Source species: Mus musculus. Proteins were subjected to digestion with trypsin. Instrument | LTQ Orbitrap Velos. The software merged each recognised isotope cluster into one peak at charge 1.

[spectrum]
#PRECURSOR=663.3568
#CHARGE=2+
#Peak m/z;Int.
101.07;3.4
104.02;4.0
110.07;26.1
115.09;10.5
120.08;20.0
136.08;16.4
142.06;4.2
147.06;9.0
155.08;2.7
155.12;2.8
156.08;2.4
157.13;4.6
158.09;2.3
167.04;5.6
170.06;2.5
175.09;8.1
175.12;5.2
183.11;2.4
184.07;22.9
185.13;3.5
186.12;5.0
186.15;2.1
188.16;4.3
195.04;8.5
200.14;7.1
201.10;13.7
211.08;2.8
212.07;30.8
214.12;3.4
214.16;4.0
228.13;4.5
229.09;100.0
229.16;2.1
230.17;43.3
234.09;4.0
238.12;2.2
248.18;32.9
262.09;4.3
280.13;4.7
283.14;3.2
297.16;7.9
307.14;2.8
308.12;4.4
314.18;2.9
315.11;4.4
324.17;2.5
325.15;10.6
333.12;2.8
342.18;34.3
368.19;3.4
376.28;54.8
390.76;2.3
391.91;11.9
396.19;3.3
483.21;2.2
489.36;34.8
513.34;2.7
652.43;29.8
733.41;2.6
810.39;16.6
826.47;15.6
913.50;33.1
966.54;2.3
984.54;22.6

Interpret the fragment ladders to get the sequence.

The precursor ion at m/z 663.3568 carries charge 2+, so its neutral mass is 1324.699 Da.

Beginning at water plus a proton (19.018), read the y ions from the C-terminus:
y1 376.28: +357.26 = K(+229.16)
y2 489.36: +113.08 = L/I
y3 652.43: +163.07 = Y
y4 826.47: +174.04 = C(+71.04)
y5 913.50: +87.03 = S
y6 984.54: +71.04 = A
Last y ion to whole peptide (MH+): 341.17 = a gap of unknown composition

b ladder, read from the N-terminal end, beginning with a proton (1.007):
b2 229.09: +228.08 = a mass that would fit M + P, or N + N
b3 342.18: +113.09 = L/I

What the steps support is [228.08]LASC[Propionamide]YLK[TMT6plex]; they leave the rest open. Any L could be I.

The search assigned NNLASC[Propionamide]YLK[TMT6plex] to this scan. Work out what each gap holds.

228.08 Da is NN, whose residues add up to 228.086.
Calculated mass 1324.701 Da; observed 1324.699 Da.

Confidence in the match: firm
Explained peaks:
ion	m/z
imm Y	136.08
LA-CO internal	157.13
LA internal	185.13
NL-CO internal	200.14
a2	201.10
b2-H2O	211.08
b2-NH3	212.07
NL internal	228.13
b2	229.09
whole tag	230.17
SC[Propionamide]-CO internal	234.09
SC[Propionamide] internal	262.09
a3	314.18
ASC[Propionamide]-H2O internal	315.11
b3-H2O	324.17
b3-NH3	325.15
ASC[Propionamide] internal	333.12
b3	342.18
y1	376.28
b4-NH3	396.19
y2	489.36
y3	652.43
y4	826.47
y5	913.50
y6-H2O	966.54
y6	984.54